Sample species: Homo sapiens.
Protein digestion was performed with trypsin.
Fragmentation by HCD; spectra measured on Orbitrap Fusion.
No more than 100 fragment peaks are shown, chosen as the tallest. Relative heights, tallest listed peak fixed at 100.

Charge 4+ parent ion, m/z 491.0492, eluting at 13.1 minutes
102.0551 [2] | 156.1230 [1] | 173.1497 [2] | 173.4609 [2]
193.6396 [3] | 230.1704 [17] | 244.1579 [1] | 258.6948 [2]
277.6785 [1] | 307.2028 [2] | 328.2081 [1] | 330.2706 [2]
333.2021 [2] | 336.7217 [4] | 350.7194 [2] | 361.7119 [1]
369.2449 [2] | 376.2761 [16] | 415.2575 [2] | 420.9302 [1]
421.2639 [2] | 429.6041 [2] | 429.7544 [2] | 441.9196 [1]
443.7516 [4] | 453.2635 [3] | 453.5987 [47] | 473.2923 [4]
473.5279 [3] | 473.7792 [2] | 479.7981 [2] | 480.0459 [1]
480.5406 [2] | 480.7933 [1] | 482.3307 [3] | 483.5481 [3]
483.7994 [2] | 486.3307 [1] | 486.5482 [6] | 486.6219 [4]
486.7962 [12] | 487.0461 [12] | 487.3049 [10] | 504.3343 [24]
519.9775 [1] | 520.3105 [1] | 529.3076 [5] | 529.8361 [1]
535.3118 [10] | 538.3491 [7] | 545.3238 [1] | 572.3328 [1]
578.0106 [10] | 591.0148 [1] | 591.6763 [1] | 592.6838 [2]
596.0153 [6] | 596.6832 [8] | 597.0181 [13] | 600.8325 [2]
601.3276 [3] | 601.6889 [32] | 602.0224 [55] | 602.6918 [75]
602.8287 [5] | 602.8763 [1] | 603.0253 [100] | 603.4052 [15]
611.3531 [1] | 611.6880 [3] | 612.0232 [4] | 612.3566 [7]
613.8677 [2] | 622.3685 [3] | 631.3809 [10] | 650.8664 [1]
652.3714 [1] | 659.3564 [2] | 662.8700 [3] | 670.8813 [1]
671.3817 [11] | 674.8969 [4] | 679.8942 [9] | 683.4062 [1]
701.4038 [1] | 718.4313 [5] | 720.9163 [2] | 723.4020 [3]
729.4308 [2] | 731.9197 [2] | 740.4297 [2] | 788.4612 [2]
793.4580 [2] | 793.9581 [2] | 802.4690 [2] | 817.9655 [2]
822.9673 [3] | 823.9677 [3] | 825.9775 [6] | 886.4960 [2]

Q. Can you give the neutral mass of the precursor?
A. 1960.168 Da, calculated as (m/z − 1.00728) × 4.

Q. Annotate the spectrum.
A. y1 (376.2761), y2 (504.3343), y3 (603.4052), y4 (718.4313), y5++ (538.3491), y7++ (631.3809), y8++ (674.8969), y9++ (731.9197), y10++ (788.4612), b1++ (193.6396), b3++ (307.2028), b4++ (350.7194), b6 (886.4960), b6++ (443.7516), b7+++ (415.2575), b8++ (679.8942), b8+++ (453.5987), b9++ (729.4308), b9+++ (486.6219), b10++ (793.4580), b10+++ (529.3076), y2-NH3 (487.3049), y2-NH3++ (244.1579), y4-NH3 (701.4038), y5-NH3++ (529.8361), y9-NH3++ (723.4020), b2-NH3 (482.3307), b4-NH3 (683.4062), b5-NH3 (740.4297), b7-NH3++ (613.8677), b8-NH3++ (671.3817), b9-NH3++ (720.9163), precursor-H2O++++ (486.5482), precursor-NH3++++ (486.7962), int(GEK[TMT6plex]D) (659.3564), Imm-E (102.0551), intact tag (230.1704), precursor-NH3++++ 13C (487.0461), b10++ 13C (793.9581)

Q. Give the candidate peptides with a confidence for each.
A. [TMT6plex]-RLNSGEK[TMT6plex]DVQK[TMT6plex]
Confidence: 0.99

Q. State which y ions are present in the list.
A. y1, y2, y3, y4, y5, y7, y8, y9 and y10.

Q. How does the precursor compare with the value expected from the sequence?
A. The error is +0.1 ppm relative to the theoretical m/z of 491.0491.